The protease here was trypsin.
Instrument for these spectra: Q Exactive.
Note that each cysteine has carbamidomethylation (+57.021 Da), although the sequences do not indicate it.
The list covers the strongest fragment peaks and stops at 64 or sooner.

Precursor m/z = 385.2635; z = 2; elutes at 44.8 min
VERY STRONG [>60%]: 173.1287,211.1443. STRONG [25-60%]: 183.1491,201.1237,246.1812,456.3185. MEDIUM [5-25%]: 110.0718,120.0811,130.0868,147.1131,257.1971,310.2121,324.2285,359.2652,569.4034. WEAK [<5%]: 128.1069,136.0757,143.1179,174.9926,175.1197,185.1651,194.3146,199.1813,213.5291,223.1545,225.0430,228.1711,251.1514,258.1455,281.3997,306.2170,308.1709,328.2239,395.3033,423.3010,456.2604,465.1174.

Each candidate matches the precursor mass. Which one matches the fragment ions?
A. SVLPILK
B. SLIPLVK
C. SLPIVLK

SLIPLVK, listed as B. Per candidate, the matched b and y ions number 1 for A, 6 for B and 4 for C.

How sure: highly likely, 95%
Peak annotations:
147.1131 y1
246.1812 y2
359.2652 y3
456.3185 y4
569.4034 y5
201.1237 b2
130.0868 y1-NH3
228.1711 y2-H2O
173.1287 a2
183.1491 internal IP-CO
211.1443 internal IP
310.2121 internal PLV
324.2285 internal LIP